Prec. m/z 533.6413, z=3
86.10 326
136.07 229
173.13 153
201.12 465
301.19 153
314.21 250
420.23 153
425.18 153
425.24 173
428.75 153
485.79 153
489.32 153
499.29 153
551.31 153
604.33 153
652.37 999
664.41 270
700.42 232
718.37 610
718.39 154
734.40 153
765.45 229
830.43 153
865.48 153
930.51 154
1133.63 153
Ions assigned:
ion	m/z
y6	604.33
y7	718.37
y9	930.51
y11 2+	551.31
b2	201.12
b3	314.21
b7-NH3	652.37
a2	173.13
Putative IDs:
1) SLLALGNVINALADSK | very likely, 90%
Modifications: none
Elemental formula: C70H123N19O23
Share of listed intensity explained: 47%
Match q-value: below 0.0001
Protein: Kinesin-like protein KIF18A (KIF18A, Q8NI77)
Residues: 284-299
Protein's organism: Homo sapiens
Stretches of unproven order: S1-L2, A4-L5, G6-N7, V8-I9, A11-K16

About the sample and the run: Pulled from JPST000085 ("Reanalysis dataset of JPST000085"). The sample was sourced from Homo sapiens. Sample conditions: strain: 585A1 induced pluripotent stem cell line; material: cells. Cleaved with trypsin. Which instrument? TripleTOF 5600.